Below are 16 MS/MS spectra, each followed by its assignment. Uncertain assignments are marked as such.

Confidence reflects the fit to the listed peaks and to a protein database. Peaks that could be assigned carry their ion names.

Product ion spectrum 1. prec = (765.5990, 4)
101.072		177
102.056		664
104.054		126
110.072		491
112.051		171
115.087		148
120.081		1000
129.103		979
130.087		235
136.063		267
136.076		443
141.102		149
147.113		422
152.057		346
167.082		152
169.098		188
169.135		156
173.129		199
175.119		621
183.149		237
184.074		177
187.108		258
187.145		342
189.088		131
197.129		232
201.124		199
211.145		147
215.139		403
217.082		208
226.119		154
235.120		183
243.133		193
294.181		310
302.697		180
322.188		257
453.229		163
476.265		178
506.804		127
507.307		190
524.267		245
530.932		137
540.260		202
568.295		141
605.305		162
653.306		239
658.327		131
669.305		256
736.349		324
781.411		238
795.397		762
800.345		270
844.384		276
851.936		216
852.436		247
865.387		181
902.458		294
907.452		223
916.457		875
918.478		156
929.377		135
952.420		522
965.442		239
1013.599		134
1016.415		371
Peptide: not identified

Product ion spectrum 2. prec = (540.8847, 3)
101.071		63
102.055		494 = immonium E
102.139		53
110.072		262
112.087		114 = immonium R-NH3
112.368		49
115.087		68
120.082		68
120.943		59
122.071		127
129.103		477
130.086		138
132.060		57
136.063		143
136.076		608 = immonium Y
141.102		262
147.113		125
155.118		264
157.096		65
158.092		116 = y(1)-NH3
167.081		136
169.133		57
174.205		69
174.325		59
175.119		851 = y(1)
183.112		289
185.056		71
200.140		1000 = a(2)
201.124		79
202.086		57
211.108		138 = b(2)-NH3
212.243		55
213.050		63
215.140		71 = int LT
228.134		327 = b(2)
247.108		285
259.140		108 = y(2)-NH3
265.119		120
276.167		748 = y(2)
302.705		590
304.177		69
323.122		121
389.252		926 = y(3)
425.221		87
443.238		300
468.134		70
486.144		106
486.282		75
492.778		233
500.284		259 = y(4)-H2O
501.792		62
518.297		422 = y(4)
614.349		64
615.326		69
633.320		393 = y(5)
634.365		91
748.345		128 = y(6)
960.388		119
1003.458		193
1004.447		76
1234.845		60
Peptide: NIEYAS[+79.9663]DDDELTR 98%
Share of listed intensity explained: 53%

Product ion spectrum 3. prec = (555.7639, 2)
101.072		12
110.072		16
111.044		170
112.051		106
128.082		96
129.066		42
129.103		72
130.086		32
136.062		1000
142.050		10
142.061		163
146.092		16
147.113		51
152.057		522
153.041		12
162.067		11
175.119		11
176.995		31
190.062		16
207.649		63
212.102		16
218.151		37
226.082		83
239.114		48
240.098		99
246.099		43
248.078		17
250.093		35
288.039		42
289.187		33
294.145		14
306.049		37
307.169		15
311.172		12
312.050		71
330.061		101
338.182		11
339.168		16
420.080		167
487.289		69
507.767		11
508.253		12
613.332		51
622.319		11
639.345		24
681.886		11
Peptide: no confident match

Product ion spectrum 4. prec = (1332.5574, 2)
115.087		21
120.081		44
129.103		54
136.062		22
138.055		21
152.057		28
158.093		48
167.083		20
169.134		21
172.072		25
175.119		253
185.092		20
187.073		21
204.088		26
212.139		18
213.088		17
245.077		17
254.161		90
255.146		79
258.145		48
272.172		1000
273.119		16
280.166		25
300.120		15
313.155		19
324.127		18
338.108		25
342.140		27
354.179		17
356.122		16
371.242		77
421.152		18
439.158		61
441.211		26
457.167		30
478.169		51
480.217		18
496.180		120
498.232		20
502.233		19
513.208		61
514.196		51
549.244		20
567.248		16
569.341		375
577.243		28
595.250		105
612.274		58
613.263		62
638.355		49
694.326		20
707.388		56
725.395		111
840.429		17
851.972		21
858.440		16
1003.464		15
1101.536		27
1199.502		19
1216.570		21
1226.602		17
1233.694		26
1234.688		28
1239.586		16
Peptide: no confident match

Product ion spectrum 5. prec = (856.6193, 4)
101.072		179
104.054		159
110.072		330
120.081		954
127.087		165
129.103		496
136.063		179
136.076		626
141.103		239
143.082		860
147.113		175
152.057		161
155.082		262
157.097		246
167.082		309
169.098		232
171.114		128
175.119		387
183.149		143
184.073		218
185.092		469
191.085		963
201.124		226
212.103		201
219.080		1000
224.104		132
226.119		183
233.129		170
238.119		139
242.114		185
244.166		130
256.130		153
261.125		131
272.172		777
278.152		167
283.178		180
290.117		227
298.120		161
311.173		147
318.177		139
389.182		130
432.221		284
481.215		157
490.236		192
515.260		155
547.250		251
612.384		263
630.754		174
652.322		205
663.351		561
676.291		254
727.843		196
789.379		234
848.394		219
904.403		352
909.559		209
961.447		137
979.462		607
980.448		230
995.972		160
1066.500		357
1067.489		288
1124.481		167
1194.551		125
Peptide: not identified

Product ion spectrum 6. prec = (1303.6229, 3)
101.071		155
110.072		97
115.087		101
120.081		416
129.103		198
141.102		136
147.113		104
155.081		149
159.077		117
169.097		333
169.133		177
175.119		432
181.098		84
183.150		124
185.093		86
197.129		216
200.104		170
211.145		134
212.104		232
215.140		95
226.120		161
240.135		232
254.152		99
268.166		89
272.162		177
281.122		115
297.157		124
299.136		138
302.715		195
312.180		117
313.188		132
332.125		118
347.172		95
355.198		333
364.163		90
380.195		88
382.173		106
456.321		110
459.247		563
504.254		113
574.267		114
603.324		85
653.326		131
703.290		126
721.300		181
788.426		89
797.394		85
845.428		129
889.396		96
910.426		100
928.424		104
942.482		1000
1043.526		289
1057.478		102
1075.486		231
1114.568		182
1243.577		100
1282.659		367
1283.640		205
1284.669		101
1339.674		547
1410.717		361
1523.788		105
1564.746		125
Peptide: no confident match

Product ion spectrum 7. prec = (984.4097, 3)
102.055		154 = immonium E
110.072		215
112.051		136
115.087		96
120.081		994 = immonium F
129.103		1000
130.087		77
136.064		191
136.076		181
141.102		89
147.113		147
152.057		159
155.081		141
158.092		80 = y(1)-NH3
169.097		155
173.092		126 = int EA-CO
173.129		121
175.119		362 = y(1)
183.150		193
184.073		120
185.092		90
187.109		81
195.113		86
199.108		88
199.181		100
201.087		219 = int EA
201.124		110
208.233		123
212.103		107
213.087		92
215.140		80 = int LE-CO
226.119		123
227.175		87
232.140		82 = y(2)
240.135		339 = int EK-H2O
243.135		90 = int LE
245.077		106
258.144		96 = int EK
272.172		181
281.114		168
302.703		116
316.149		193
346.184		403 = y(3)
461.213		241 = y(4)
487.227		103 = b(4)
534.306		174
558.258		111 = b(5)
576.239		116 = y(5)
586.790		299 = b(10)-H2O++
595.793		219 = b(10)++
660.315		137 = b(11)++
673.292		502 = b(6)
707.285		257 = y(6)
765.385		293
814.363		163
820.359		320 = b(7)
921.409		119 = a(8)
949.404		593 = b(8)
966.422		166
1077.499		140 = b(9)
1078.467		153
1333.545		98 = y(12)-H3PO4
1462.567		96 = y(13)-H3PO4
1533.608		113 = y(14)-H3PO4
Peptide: NRSEADFEKLEAES[+79.9663]GEEEIMDDNGR at M+1 99%
Share of listed intensity explained: 53%

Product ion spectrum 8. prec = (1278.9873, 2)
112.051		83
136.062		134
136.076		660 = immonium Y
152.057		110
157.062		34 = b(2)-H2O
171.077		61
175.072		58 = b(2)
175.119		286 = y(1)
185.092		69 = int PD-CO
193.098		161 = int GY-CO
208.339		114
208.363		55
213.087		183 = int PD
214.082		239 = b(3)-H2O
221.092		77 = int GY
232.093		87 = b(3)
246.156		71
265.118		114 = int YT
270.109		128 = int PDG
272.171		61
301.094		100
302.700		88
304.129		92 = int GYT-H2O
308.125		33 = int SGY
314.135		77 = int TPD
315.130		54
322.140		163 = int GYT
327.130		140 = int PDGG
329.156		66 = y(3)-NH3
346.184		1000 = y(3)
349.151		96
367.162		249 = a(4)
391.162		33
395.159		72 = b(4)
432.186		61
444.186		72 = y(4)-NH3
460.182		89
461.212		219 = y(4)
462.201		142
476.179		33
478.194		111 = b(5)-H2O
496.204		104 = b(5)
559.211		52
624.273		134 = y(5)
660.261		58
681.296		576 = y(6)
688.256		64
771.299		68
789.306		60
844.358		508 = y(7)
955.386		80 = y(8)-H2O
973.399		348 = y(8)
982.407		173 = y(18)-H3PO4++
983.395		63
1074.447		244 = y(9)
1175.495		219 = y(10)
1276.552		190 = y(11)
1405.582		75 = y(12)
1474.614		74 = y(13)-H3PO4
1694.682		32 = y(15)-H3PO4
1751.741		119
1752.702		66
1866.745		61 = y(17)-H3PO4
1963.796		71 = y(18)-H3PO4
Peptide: SSGYTPDGGYS[+79.9663]ETTTEYGYDGNR 99%
Share of listed intensity explained: 79%

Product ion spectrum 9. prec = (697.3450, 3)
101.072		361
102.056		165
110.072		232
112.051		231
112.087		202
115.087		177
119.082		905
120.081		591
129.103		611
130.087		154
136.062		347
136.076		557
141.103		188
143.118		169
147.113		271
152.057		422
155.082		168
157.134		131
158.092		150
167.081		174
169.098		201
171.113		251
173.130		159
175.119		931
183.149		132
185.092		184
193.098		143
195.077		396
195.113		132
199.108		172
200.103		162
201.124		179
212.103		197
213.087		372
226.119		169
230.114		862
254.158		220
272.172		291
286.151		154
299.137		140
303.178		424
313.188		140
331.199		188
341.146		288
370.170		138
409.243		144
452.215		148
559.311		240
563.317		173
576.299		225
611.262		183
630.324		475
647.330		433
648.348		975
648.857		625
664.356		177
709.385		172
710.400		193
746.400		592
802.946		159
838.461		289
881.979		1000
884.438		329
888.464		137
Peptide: not identified

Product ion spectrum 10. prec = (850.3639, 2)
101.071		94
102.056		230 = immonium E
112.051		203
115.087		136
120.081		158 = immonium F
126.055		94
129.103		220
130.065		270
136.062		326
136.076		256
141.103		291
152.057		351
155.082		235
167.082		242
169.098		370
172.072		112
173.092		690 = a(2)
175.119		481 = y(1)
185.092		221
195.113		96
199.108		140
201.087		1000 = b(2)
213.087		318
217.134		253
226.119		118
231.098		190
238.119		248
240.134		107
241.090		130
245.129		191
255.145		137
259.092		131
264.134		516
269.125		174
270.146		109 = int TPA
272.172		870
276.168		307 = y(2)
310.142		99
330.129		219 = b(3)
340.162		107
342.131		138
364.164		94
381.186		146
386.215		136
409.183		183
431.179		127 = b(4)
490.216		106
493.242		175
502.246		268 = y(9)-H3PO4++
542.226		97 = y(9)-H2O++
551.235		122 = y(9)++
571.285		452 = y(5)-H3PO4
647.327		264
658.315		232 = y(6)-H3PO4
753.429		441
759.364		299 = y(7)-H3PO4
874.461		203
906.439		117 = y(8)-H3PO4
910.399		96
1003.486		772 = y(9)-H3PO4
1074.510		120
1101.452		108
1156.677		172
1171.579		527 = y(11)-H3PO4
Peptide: AEETPAPFTSPS[+79.9663]ETR 75%; alternatively AEETPAPFTS[+79.9663]PSETR 25%

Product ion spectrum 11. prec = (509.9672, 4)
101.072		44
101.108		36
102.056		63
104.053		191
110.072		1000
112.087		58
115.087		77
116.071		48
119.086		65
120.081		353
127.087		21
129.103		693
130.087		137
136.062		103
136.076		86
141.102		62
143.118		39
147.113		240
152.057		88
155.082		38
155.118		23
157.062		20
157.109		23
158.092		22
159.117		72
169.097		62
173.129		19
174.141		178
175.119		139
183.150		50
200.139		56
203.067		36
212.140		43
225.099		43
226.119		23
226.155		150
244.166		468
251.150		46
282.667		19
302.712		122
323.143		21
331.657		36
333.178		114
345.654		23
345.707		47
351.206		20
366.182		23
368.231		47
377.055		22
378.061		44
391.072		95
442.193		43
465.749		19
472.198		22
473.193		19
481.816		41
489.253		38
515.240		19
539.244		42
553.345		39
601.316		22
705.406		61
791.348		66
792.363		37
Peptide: none found

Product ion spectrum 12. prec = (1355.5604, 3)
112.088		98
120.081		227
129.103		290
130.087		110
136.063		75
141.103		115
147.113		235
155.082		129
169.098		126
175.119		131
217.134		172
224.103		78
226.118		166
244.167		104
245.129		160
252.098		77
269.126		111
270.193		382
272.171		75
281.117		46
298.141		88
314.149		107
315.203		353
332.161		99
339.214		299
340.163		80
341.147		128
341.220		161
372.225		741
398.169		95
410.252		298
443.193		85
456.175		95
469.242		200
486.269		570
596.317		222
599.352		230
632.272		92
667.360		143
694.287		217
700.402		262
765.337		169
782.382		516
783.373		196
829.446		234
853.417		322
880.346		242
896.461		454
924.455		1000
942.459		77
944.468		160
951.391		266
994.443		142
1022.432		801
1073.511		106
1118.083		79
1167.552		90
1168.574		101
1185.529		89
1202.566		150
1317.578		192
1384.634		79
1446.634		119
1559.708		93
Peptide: unassigned

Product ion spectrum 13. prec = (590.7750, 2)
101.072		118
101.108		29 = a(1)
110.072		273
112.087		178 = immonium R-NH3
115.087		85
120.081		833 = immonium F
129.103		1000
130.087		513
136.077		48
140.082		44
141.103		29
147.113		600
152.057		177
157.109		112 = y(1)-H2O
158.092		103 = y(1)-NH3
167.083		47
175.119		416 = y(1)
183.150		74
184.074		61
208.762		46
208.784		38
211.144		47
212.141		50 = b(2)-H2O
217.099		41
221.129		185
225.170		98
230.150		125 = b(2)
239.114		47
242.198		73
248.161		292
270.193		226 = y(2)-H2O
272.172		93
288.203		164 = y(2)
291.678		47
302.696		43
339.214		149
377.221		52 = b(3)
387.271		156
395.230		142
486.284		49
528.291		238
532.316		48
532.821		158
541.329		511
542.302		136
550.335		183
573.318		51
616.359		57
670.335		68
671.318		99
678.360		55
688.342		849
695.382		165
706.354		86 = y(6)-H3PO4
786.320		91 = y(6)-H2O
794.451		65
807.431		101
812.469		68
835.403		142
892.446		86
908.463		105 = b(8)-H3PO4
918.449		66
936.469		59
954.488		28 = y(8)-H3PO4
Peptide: KTFDSFS[+79.9663]LR 55%; alternatively KTFDS[+79.9663]FSLR 45%

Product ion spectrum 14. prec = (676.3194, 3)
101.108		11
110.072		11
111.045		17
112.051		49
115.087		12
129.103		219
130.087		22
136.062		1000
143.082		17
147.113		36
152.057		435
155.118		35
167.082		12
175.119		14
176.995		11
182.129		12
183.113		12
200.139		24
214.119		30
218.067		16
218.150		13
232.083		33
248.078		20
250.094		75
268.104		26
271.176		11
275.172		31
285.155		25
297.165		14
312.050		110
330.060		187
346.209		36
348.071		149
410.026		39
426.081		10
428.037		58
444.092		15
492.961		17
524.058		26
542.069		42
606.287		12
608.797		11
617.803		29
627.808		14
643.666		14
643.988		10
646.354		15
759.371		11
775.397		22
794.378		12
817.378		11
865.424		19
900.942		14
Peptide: no reliable match

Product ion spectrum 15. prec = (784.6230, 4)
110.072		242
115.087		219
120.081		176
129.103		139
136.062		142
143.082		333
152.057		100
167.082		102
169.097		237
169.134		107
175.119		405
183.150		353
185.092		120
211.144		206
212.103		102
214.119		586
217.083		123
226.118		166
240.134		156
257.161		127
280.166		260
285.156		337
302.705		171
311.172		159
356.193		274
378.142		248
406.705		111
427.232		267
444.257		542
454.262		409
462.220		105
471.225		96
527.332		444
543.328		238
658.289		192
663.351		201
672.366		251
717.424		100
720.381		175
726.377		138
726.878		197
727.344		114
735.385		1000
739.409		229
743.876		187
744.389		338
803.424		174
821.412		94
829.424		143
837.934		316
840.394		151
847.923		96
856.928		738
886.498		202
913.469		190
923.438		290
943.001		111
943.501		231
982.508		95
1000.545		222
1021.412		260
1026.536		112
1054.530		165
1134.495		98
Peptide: no confident match

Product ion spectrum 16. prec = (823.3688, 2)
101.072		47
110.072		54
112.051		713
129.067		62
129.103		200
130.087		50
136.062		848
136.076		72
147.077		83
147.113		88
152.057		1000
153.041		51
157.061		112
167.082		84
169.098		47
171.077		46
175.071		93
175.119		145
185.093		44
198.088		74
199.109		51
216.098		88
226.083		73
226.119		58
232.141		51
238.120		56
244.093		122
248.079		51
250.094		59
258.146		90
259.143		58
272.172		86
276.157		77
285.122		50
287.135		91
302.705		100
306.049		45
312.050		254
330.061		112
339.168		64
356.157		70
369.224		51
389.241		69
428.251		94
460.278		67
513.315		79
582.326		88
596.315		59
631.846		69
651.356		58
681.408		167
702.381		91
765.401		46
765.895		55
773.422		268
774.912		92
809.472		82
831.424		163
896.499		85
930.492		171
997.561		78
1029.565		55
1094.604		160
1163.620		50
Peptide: unknown

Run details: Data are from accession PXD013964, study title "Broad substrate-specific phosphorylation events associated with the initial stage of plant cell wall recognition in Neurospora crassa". organism=Neurospora crassa. The data come from Q Exactive.